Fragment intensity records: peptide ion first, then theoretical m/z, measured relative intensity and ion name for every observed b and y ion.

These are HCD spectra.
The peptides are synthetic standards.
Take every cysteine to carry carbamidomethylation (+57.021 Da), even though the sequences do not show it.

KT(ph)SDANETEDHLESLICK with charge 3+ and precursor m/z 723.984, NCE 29
```text
307.143  100 "y2"
930.918  92 "y16++"
829.888  43 "y14++"
749.386  42 "y6"
500.268  32 "y8++"
862.470  32 "y7"
875.862  29 "b15++"
932.404  28 "b16++"
147.113  26 "y1"
654.741  26 "b11++"
672.827  25 "y11++"
620.344  22 "y5"
557.782  21 "y9++"
420.228  19 "y3"
310.116  18 "b2"
775.804  17 "b13++"
819.320  17 "b14++"
1114.556  17 "y9"
794.370  15 "y13++"
887.402  15 "y15++"
711.283  14 "b12++"
1012.419  12 "b17++"
1171.415  12 "b10"
999.529  11 "y8"
1021.425  11 "y17++"
1243.599  11 "y10"
737.348  10 "y12++"
512.175  7 "b4"
826.298  7 "b7"
1344.646  7 "y11"
533.312  4 "y4"
622.303  4 "y10++"
```

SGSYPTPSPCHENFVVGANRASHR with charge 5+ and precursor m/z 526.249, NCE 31
```text
617.632  100 "y16+++"
484.263  63 "y9++"
646.643  41 "y17+++"
797.403  35 "y14++"
434.728  33 "y8++"
678.994  31 "y18+++"
175.119  29 "y1"
664.353  28 "y12++"
728.874  26 "y13++"
585.281  22 "y15+++"
531.938  19 "y14+++"
533.797  19 "y10++"
395.156  17 "b4"
925.945  16 "y16++"
145.061  15 "b2"
607.331  14 "y11++"
492.209  13 "b5"
877.419  13 "y15++"
232.093  12 "b3"
969.461  7 "y17++"
470.247  3 "y4"
```

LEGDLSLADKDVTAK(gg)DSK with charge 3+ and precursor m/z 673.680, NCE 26
```text
888.952  100 "y16++"
953.474  35 "y17++"
243.134  18 "b2"
746.386  12 "y13++"
802.928  10 "y14++"
763.394  7 "y6"
860.442  6 "y15++"
234.145  4 "y2"
662.347  4 "y5"
702.870  4 "y12++"
415.182  3 "b4"
591.310  3 "y4"
977.490  3 "y8"
579.288  2 "b11++"
646.328  2 "y11++"
862.463  2 "y7"
893.447  2 "b16++"
1105.585  2 "y9"
1291.649  2 "y11"
300.155  1 "b3"
349.172  1 "y3"
528.266  1 "b5"
553.296  1 "y9++"
610.810  1 "y10++"
1157.568  1 "b11"
1220.612  1 "y10"
```

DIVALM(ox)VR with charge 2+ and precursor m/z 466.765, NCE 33
```text
605.344  100 "y5"
704.412  86 "y6"
229.118  62 "b2"
534.307  44 "y4"
328.187  15 "b3"
421.223  13 "y3"
175.119  12 "y1"
274.187  7 "y2"
267.657  3 "y4++"
399.224  3 "b4"
303.176  2 "y5++"
352.710  2 "y6++"
```

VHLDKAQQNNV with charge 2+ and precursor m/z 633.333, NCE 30
```text
237.135  100 "b2"
1029.532  44 "y9"
583.799  43 "y10++"
350.219  22 "b3"
916.448  19 "y8"
574.794  15 "b10++"
792.436  11 "b7"
232.129  7 "y2"
465.246  7 "b4"
474.231  7 "y4"
920.495  7 "b8"
517.773  6 "b9++"
460.751  5 "b8++"
664.378  5 "b6"
1034.538  5 "b9"
346.172  4 "y3"
593.341  4 "b5"
801.421  4 "y7"
396.722  3 "b7++"
673.326  3 "y6"
118.086  2 "y1"
```

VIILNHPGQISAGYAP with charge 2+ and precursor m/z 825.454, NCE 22
```text
767.922  100 "b15++"
732.404  59 "b14++"
187.108  52 "y2"
650.872  42 "b13++"
116.071  28 "y1"
1463.801  28 "b14"
1085.647  19 "b10"
1300.737  18 "b13"
1534.838  16 "b15"
1243.716  12 "b12"
326.244  9 "b3"
213.160  8 "b2"
1172.679  7 "b11"
586.843  5 "b11++"
622.362  5 "b12++"
407.193  4 "y4"
439.328  4 "b4"
565.262  4 "y6"
690.430  4 "b6"
972.562  4 "b9"
478.230  3 "y5"
```

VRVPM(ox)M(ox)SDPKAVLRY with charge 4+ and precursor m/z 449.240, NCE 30
```text
423.763  100 "y7++"
621.372  29 "y5"
355.245  24 "b3"
300.170  13 "b5++"
256.177  12 "b2"
375.237  9 "y6++"
599.333  9 "b5"
373.688  7 "b6++"
451.266  6 "y3"
550.335  6 "y4"
182.081  5 "y1"
598.311  5 "y10++"
749.467  5 "y6"
226.653  4 "b4++"
474.717  4 "b8++"
524.793  3 "y9++"
338.182  2 "y2"
417.204  2 "b7++"
565.629  2 "y14+++"
846.520  2 "y7"
```

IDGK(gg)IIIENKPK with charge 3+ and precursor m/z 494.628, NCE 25
```text
684.896  100 "y11++"
728.430  50 "y6"
627.382  41 "y10++"
615.346  39 "y5"
641.362  31 "b5"
754.446  28 "b6"
364.719  17 "y6++"
841.514  16 "y7"
528.278  15 "b4"
229.118  13 "b2"
486.303  12 "y4"
421.261  8 "y7++"
598.872  8 "y9++"
244.166  7 "y2"
954.598  7 "y8"
147.113  4 "y1"
286.140  4 "b3"
308.177  4 "y5++"
321.184  4 "b5++"
```

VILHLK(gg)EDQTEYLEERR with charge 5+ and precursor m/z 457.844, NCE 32
```text
433.230  100 "y6++"
497.751  69 "y7++"
548.275  52 "y8++"
230.635  20 "y3++"
351.698  20 "y5++"
175.119  18 "y1"
213.160  15 "b2"
331.220  11 "y2"
612.304  11 "y9++"
166.114  10 "y2++"
653.989  7 "y14+++"
734.339  7 "y11++"
589.305  6 "y4"
295.156  5 "y4++"
669.818  5 "y10++"
460.263  4 "y3"
463.303  4 "b4"
576.387  4 "b5"
702.389  3 "y5"
855.408  3 "y12++"
```

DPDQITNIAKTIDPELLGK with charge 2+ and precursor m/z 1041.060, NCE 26
```text
983.546  100 "y18++"
656.398  71 "y6"
1425.722  30 "b13"
1184.688  16 "y11"
877.507  14 "y16++"
897.431  13 "b8"
569.257  11 "b5"
935.020  11 "y17++"
985.556  11 "y9"
204.134  10 "y2"
317.218  10 "y3"
456.173  9 "b4"
771.425  8 "y7"
1113.651  8 "y10"
1310.695  8 "b12"
430.302  7 "y4"
882.954  7 "b16++"
1512.863  7 "y14"
826.412  6 "b15++"
968.468  6 "b9"
670.304  4 "b6"
784.347  4 "b7"
939.496  4 "b17++"
756.935  3 "y14++"
813.477  3 "y15++"
884.509  3 "y8"
1197.611  3 "b11"
1297.773  3 "y12"
1411.816  3 "y13"
147.113  2 "y1"
328.114  2 "b3"
968.007  2 "b18++"
1096.563  2 "b10"
1625.947  2 "y15"
1651.817  2 "b15"
1764.901  2 "b16"
713.365  1 "b13++"
1877.985  1 "b17"
```

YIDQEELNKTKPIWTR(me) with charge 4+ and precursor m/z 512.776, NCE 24
```text
591.316  100 "y14+++"
629.011  18 "y15+++"
277.155  6 "b2"
764.928  5 "y12++"
552.974  4 "y13+++"
686.398  4 "y5"
343.703  3 "y5++"
510.288  2 "y12+++"
700.406  2 "y11++"
476.262  1 "y3"
579.343  1 "y9++"
635.885  1 "y10++"
```

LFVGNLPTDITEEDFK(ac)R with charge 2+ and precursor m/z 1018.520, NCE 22
```text
1392.664  100 "y11"
644.377  32 "b6"
888.444  27 "y15++"
966.453  14 "y7"
838.910  13 "y14++"
696.836  8 "y11++"
1505.748  7 "y12"
261.160  6 "b2"
531.293  6 "b5"
1070.588  6 "b10"
1079.537  6 "y8"
175.119  4 "y1"
607.320  4 "y4"
736.362  4 "y5"
753.378  4 "y12++"
865.405  4 "y6"
1194.564  4 "y9"
1676.813  4 "y14"
360.228  3 "b3"
961.978  3 "y16++"
417.250  2 "b4"
492.293  2 "y3"
957.504  2 "b9"
1295.611  2 "y10"
1619.791  2 "y13"
345.224  1 "y2"
810.399  1 "y13++"
1300.678  1 "b12"
1429.721  1 "b13"
```

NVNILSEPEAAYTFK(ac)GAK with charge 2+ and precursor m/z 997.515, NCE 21
```text
1224.626  100 "y11"
1440.701  45 "y13"
441.246  36 "b4"
770.404  25 "b7"
1553.785  25 "y14"
554.330  23 "b5"
1353.668  16 "y12"
328.162  13 "b3"
890.959  8 "y16++"
214.119  5 "b2"
641.362  4 "b6"
275.171  3 "y3"
856.456  3 "y7"
927.493  3 "y8"
1301.637  3 "b12"
592.345  2 "y5"
```